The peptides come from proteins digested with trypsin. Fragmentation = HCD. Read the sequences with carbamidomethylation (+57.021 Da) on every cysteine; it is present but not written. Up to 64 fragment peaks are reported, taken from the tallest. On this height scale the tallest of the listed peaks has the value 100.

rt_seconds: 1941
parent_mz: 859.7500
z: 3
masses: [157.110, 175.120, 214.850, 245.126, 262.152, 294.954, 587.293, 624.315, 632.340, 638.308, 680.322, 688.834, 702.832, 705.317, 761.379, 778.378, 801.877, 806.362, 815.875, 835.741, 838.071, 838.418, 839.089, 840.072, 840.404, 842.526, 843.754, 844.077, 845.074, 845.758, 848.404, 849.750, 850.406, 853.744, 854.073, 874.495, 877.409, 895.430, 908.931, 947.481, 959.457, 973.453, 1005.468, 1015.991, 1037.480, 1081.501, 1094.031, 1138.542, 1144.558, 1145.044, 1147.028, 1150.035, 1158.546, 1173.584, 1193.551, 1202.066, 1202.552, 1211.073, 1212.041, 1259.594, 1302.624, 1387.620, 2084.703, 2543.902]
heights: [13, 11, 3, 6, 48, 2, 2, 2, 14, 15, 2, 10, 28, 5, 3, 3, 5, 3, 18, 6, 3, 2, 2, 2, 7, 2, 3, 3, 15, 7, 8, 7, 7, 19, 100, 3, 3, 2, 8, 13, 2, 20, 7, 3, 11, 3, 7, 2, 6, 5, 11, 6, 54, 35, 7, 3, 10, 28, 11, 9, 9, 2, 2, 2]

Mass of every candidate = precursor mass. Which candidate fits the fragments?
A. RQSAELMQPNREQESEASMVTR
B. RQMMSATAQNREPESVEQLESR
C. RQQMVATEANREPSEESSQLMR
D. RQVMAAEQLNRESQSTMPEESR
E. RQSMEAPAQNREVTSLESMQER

B
Matched fragment ions of the b and y series: 4 for A, 25 for B, 5 for C, 7 for D and 4 for E.

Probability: 99%
Ion assignments: 157.110 (y1-H2O); 175.120 (y1); 245.126 (y2-NH3); 262.152 (y2); 587.293 (y10(2+)); 632.340 (y5); 638.308 (b11(2+)); 702.832 (b12(2+)); 705.317 (b6); 761.379 (y6); 778.378 (y13-NH3(2+)); 806.362 (b7); 815.875 (b14(2+)); 853.744 (p-H2O(3+)); 854.073 (p-NH3(3+)); 877.409 (b8); 908.931 (b16(2+)); 947.481 (y8); 973.453 (b17(2+)); 1005.468 (b9); 1015.991 (y18(2+)); 1037.480 (b18(2+)); 1081.501 (y19(2+)); 1094.031 (b19(2+)); 1147.028 (y20(2+)); 1150.035 (b20-NH3(2+)); 1158.546 (b20(2+)); 1173.584 (y10); 1193.551 (b21-NH3(2+)); 1202.066 (b21(2+)); 1202.552 (y21-NH3(2+)); 1211.073 (y21(2+)); 1302.624 (y11); 1387.620 (b12-NH3)